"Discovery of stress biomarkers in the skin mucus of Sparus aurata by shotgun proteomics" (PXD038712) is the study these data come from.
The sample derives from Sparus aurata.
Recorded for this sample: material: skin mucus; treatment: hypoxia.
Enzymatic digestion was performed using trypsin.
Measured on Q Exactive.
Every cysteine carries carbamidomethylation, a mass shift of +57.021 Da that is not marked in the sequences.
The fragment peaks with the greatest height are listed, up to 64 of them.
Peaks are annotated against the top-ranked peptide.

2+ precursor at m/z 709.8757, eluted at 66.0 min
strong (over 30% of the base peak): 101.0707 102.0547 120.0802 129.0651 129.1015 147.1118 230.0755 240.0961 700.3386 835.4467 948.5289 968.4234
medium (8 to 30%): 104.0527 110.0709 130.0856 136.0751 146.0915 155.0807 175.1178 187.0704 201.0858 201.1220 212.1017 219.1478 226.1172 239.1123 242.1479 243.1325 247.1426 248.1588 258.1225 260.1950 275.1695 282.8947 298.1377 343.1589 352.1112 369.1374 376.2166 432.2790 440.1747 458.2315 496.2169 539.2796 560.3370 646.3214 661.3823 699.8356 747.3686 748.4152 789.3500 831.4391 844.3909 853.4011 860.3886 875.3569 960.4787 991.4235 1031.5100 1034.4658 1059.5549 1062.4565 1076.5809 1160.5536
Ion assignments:
  147.1118 y1
  248.1588 y2
  432.2790 y4
  560.3370 y6
  661.3823 y7
  748.4152 y8
  835.4467 y9
  948.5289 y10
  1076.5809 y11
  230.0755 b2
  343.1589 b3
  129.1015 y1-H2O
  130.0856 y1-NH3
  1059.5549 y11-NH3
  101.0707 imm Q
Matches: {"DNIQLSSTGAALTK": "99%"}
PTMs: none | Chemical formula: C59H103N17O23 | Precursor mass error: -3.1 ppm | Intensity explained: 35% | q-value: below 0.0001 | Neutral mass: 1417.737 Da | Order not shown by the fragments: D1-N2, G9-A10, A11-L12